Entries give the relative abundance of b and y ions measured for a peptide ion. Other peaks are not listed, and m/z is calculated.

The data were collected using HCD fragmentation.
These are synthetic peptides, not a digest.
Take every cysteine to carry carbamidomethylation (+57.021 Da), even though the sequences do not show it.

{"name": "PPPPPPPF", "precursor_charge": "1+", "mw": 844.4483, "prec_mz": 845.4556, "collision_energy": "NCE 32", "MZ": [166.086, 195.113, 263.139, 292.166, 360.192, 389.218, 457.245, 554.297, 651.350, 748.403], "y": [2, 21, 26, 4, 85, 4, 100, 73, 62, 9], "label": ["y1", "b2", "y2", "b3", "y3", "b4", "y4", "y5", "y6", "y7"]}

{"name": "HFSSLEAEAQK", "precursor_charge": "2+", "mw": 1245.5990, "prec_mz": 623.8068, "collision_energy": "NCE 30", "MZ": [147.113, 275.171, 285.135, 346.208, 372.167, 386.685, 451.206, 475.251, 546.288, 555.277, 572.283, 675.331, 701.325, 772.362, 788.415, 875.447, 901.405, 962.479, 972.442, 1100.501, 1109.547], "y": [24, 11, 84, 22, 7, 6, 8, 8, 15, 3, 4, 9, 19, 14, 4, 17, 24, 100, 21, 13, 48], "label": ["y1", "y2", "b2", "y3", "b3", "b7 2+", "b8 2+", "y4", "y5", "y10 2+", "b5", "y6", "b6", "b7", "y7", "y8", "b8", "y9", "b9", "b10", "y10"]}

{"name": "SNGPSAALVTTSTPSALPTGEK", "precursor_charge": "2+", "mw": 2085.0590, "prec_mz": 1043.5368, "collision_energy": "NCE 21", "MZ": [531.277, 585.263, 644.361, 698.347, 797.415, 898.463, 899.483, 914.489, 942.999, 999.511, 1000.531, 1087.563, 1187.590, 1188.611, 1289.658, 1388.727, 1501.811, 1555.796, 1572.848], "y": [92, 17, 17, 25, 42, 17, 75, 8, 17, 8, 25, 33, 8, 42, 100, 50, 42, 25, 25], "label": ["y5", "b7", "y6", "b8", "b9", "b10", "y9", "y19 2+", "y20 2+", "b11", "y10", "y11", "b13", "y12", "y13", "y14", "y15", "b17", "y16"]}

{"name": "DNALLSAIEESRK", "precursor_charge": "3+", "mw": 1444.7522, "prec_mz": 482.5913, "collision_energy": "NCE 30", "MZ": [147.113, 230.077, 301.114, 381.211, 390.246, 414.198, 416.730, 460.246, 516.788, 519.289, 573.330, 608.848, 648.331, 665.870, 761.415, 832.452, 919.484, 1032.568], "y": [10, 56, 20, 15, 11, 2, 23, 56, 100, 19, 30, 34, 58, 1, 27, 26, 34, 8], "label": ["y1", "b2", "b3", "y6 2+", "y3", "b4", "y7 2+", "y8 2+", "y9 2+", "y4", "y10 2+", "y11 2+", "y5", "y12 2+", "y6", "y7", "y8", "y9"]}

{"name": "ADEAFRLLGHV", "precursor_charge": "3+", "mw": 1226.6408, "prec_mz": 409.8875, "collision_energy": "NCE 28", "MZ": [118.086, 187.071, 255.145, 312.167, 316.114, 347.722, 421.256, 425.251, 456.774, 521.296, 538.335, 578.809, 694.436, 841.504, 912.541], "y": [10, 43, 21, 19, 8, 4, 24, 6, 46, 83, 6, 100, 5, 7, 5], "label": ["y1", "b2", "y2", "y3", "b3", "y6 2+", "y7 2+", "y4", "y8 2+", "y9 2+", "y5", "y10 2+", "y6", "y7", "y8"]}